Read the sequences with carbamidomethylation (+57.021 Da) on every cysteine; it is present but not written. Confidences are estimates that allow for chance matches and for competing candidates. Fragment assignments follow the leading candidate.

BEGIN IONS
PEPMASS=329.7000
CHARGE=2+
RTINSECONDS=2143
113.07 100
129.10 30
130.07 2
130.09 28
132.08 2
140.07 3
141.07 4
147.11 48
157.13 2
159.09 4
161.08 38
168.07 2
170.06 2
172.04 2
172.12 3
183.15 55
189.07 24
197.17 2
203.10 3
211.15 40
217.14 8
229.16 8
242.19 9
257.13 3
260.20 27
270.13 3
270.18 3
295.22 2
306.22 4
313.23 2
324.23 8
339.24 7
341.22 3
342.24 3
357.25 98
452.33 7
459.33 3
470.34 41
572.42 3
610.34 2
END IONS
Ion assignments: 147.11 (y1), 260.20 (y2), 357.25 (y3), 470.34 (y4), 189.07 (b2), 129.10 (y1-18), 130.09 (y1-17), 242.19 (y2-18), 339.24 (y3-18), 452.33 (y4-18), 161.08 (a2), 183.15 (internal IP-28), 211.15 (internal IP), 324.23 (internal IPL)
Best candidate: GMIPLK [good, 90%]
Modified residues: none; Chemical formula: C30H55N7O7S; Backbone bonds with an ion: 4 of 5; From protein: Pleckstrin (PLEK, P08567); Measured neutral mass: 657.385 Da

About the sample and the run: The sample was obtained from Homo sapiens. The peptides result from digestion with trypsin. MS/MS fragmentation: HCD.